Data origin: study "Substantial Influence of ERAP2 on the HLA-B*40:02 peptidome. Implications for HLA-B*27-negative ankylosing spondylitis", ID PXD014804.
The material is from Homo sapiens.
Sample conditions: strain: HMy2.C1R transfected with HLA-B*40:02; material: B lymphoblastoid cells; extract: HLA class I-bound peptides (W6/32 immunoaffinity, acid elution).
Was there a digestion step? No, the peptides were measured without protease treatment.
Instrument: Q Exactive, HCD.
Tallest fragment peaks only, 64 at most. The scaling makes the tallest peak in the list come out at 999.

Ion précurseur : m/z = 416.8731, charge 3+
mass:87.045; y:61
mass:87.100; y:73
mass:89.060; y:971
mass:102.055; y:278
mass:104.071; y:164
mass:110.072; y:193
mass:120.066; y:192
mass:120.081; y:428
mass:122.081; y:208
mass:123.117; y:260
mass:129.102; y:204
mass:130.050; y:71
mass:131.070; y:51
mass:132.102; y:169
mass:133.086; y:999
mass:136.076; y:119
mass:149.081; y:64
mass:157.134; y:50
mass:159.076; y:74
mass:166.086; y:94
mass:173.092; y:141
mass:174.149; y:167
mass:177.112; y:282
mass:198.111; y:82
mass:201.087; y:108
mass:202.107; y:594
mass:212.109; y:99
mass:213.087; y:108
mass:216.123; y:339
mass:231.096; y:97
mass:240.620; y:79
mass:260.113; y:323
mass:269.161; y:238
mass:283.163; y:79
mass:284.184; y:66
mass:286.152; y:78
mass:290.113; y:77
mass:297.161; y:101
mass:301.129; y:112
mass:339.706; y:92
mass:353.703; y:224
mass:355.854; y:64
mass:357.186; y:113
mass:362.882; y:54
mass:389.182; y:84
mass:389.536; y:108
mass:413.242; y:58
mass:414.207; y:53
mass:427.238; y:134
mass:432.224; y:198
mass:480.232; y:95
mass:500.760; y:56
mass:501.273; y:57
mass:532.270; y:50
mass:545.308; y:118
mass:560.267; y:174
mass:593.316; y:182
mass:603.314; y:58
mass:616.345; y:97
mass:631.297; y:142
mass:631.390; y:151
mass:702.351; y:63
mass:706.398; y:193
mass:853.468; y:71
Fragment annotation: 120.066 (y1 +T), 286.152 (b2 +RE), 212.109 (b3^2+ +H), 480.232 (b4 +G), 240.620 (b4^2+), 593.316 (b5 +L), 297.161 (b5^2+), 706.398 (b6 +I), 353.703 (b6^2+), 853.468 (b7 +F), 427.238 (b7^2+), 500.760 (b8^2+ +M(+15.99)), 102.055 (y1-H2O), 231.096 (y2-H2O), 110.072 (H immonium), 120.081 (F immonium)
ID: REHGLIFM(+15.99)ET [very high, 99%]
Modified residues: oxidation on M8; Monoisotopic mass: 1247.5969 Da; Precursor error: +0.5 ppm; Matched intensity: 24%; Bond coverage: 8 of 9; Order not fixed by the main ion series: R1-E2